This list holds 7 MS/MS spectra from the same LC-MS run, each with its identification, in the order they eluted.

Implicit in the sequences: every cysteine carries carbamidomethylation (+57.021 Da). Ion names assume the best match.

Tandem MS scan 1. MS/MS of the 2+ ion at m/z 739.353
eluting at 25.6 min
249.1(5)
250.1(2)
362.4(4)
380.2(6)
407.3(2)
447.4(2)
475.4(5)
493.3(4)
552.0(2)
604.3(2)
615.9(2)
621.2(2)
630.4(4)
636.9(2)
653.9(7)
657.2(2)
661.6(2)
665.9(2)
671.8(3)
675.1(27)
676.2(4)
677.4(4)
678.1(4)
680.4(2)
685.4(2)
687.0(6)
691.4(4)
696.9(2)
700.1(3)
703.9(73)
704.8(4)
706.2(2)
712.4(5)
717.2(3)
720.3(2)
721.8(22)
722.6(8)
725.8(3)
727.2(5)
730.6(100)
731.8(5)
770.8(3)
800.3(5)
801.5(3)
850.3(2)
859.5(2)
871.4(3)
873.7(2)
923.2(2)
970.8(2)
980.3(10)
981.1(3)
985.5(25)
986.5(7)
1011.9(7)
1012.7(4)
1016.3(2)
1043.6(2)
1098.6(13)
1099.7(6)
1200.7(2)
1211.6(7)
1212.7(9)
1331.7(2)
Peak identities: y6 = 800.3, y7 = 871.4, y8 = 985.5, y9 = 1098.6, y10 = 1211.6, y11 2+ = 675.1, b3 = 380.2, b4 = 493.3, b10 = 1200.7, b2-H2O = 249.1, b4-H2O = 475.4, p-H2O 2+ = 730.6, y6 13C = 801.5, y8 13C = 986.5, y9 13C = 1099.7
Proposed sequence: EHLINAYTEEMK, 0.99
Calculated monoisotopic mass: 1476.6919 Da
Residues the ladder does not order: Y7-E10, M11-K12

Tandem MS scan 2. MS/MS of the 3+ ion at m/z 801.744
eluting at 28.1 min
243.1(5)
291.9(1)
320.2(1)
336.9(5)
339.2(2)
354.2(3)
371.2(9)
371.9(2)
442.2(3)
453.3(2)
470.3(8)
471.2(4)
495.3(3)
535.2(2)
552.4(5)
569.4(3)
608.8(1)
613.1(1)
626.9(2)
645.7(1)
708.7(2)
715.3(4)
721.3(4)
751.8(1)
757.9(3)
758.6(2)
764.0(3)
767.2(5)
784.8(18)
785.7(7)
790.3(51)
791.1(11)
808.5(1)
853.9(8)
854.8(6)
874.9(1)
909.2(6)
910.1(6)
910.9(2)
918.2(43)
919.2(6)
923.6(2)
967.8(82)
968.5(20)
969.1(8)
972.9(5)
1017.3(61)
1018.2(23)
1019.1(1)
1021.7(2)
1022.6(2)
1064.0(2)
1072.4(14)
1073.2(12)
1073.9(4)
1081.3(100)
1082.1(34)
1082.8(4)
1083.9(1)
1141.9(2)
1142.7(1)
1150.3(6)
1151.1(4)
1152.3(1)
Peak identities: y13 2+ = 790.3, y14 2+ = 853.9, y15 2+ = 918.2, y16 2+ = 967.8, y17 2+ = 1017.3, y18 2+ = 1081.3, y18 3+ = 721.3, b3 = 371.2, b4 = 470.3, b5 = 569.4, b3-NH3 = 354.2, b5-NH3 = 552.4, a4 = 442.2, b4 13C = 471.2
Proposed sequence: NQQVVQQYQAEVDKQDEILK, 0.90
Calculated monoisotopic mass: 2402.2078 Da
Residues the ladder does not order: N1-Q2, Y8-K20

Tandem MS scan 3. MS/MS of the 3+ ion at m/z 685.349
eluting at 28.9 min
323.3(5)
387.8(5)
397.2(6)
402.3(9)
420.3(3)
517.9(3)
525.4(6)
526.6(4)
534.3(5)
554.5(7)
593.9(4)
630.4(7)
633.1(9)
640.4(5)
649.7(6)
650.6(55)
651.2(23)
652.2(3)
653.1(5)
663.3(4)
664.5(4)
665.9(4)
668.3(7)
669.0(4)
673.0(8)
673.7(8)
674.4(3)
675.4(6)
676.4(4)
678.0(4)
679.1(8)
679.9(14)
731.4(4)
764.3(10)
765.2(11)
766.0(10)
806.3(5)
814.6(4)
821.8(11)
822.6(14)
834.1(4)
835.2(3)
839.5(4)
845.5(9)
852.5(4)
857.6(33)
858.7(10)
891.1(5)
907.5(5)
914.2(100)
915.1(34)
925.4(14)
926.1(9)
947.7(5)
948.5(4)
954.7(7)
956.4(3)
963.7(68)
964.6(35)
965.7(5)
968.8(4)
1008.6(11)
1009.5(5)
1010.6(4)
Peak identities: y4 = 534.3, y5 = 663.3, y7 = 907.5, y8 = 1008.6, y12 2+ = 765.2, y13 2+ = 821.8, y14 2+ = 857.6, y15 2+ = 914.2, y16 2+ = 963.7, b5 = 525.4, y8 13C = 1009.5
Proposed sequence: KVLAIFCDVTDEECVKK, 0.99
Calculated monoisotopic mass: 2053.0224 Da
Protein match: Short-chain dehydrogenase (B2M23_04620, A0AAC9QS43)
Organism: Eubacterium limosum
Residues the ladder does not order: F6-V9, D11-E12, C14-K17

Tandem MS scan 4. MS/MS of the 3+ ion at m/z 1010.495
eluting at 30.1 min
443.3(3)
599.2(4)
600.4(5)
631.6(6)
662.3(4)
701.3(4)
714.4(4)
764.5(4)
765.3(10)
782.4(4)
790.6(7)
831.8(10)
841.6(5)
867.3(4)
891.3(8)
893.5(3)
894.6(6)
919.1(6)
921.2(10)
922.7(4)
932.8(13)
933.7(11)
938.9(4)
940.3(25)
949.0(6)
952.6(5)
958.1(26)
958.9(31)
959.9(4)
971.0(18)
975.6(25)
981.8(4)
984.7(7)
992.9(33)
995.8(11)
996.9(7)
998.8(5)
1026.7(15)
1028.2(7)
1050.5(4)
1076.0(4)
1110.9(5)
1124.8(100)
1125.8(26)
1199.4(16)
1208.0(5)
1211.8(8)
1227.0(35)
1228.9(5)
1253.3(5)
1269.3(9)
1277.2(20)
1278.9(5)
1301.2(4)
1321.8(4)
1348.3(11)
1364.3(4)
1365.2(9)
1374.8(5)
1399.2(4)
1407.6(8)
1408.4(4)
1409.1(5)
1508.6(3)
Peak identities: y8 = 958.9, y18 2+ = 1026.7, y19 2+ = 1076.0, y20 2+ = 1124.8, y22 2+ = 1227.0, y23 2+ = 1277.2, y26 2+ = 1407.6, b8 = 782.4, b8-NH3 = 765.3, b19-H2O 2+ or y27-H2O 3+ = 971.0, y8 13C = 959.9
Proposed sequence: TNSSSTGFPVTVTNYDGTELTISQKPER, 0.90
Calculated monoisotopic mass: 3028.4625 Da
Residues the ladder does not order: T1-N2, G7-F8, T11-L20, T21-R28

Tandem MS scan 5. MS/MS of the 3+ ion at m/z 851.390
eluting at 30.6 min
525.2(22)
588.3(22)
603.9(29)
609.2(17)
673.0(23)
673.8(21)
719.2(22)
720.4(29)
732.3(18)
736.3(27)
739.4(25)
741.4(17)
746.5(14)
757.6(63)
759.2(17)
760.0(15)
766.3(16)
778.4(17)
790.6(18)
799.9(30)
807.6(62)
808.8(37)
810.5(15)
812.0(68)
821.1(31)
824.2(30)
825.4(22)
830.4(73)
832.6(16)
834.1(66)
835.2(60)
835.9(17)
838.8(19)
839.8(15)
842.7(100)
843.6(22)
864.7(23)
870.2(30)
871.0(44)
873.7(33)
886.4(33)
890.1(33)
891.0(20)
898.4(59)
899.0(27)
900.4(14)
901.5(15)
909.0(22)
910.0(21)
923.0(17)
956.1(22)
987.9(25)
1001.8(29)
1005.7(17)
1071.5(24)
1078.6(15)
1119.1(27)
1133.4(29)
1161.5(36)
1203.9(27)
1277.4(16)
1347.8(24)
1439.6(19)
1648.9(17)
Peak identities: y7 = 736.3, y8 = 807.6, y11 = 1078.6, y12 2+ = 603.9, y16 2+ = 834.1, y17 2+ = 898.4, y19 2+ = 1005.7, y21 2+ = 1119.1, b8 = 886.4, b10 = 1161.5, b14 2+ = 766.3, b15 2+ = 824.2, b16 2+ = 873.7, b17 2+ = 909.0, b19 2+ = 1001.8, b5-H2O = 525.2, b7-H2O = 739.4, b16-H2O 2+ = 864.7, b7 or b14-H2O 2+ = 757.6, b23 2+ or y23-NH3 2+ = 1203.9, y8 13C = 808.8
Proposed sequence: EGENLTIEFQNAQGDVANADM[Oxidation]AAK, 0.90
Calculated monoisotopic mass: 2551.1497 Da
Residues the ladder does not order: E1-E3, N4-L5, T6-I7, F9-Q10, N11-A12, N18-A19, D20-K24

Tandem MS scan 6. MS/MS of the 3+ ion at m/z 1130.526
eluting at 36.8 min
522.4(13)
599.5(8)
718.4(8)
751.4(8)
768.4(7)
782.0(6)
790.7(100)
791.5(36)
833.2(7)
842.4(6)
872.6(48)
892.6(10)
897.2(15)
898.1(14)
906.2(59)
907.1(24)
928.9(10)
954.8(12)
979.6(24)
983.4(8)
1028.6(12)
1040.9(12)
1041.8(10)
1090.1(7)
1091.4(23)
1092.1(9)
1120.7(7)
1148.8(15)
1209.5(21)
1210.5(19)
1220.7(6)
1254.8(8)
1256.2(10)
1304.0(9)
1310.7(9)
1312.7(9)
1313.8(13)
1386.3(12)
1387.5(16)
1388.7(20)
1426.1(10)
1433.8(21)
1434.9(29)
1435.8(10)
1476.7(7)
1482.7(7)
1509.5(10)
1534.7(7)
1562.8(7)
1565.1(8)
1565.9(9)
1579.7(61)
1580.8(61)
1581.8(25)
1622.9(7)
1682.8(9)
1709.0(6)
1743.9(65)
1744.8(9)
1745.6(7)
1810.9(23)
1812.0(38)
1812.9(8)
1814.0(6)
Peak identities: y4 = 522.4, y10 = 1209.5, y11 = 1310.7, y13 = 1482.7, y14 = 1579.7, y14 2+ = 790.7, y15 = 1709.0, y18 2+ = 1028.6, b12 = 1148.8, b14 = 1433.8, b15 = 1534.7, b17 = 1810.9, b17 2+ = 906.2, b18 2+ = 954.8, b19 2+ = 983.4, b20 2+ = 1040.9, b21 2+ = 1091.4, b27 2+ = 1434.9, b29 2+ = 1565.1, y14-NH3 = 1562.8, b17-H2O 2+ = 897.2, a12 = 1120.7, y10 13C = 1210.5, y14 13C = 1580.8
Proposed sequence: KQSGGSGQFGDVWVTFEPGDTPNDDFVFIDK, 0.90
Calculated monoisotopic mass: 3388.5524 Da
Residues the ladder does not order: K1-V12, P22-V27, F28-I29, D30-K31

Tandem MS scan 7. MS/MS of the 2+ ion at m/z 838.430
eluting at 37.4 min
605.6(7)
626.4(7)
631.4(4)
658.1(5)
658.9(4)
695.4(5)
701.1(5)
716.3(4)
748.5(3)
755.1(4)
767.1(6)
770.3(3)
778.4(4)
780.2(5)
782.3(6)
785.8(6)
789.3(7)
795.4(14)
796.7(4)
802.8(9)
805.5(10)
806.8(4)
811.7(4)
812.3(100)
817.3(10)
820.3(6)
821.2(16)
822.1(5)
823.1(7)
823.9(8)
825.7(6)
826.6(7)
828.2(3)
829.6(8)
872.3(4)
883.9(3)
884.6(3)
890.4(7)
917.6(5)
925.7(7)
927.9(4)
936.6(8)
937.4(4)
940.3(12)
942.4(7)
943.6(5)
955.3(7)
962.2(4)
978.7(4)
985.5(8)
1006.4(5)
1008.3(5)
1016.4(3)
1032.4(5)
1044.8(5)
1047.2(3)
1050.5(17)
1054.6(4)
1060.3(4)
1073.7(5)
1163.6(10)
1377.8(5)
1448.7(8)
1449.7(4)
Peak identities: y7 = 805.5, y8 = 936.6, y9 = 1050.5, y10 = 1163.6, y12 = 1377.8, y13 = 1448.7, b6 = 626.4, b10-NH3 = 1054.6, p-H2O 2+ = 829.6, y8 13C = 937.4, y13 13C = 1449.7
Proposed sequence: NIADVLNMTVEESLK, 0.99
Calculated monoisotopic mass: 1674.8498 Da
Protein match: UvrABC system protein A (uvrA, A0ABT5UUB6)
Organism: Eubacterium limosum
Residues the ladder does not order: N1-I2, D4-V5, T9-K15

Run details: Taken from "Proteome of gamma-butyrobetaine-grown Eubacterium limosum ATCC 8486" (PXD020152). The biological source of the sample is Eubacterium limosum. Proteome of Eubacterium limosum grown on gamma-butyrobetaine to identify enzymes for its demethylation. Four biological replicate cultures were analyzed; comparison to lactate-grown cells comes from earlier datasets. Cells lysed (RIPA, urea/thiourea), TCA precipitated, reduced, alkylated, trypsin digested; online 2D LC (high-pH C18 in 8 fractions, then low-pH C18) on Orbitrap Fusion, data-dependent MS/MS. Sample details: strain: ATCC 8486; genome: CP019962.1; material: cells; treatment: gamma-butyrobetaine as growth substrate; dose: 50 mM; medium: defined anaerobic low salt medium. Proteolysis: trypsin. Source instrument: Orbitrap Fusion. MS2 resolution: low (0.5 m/z tolerance).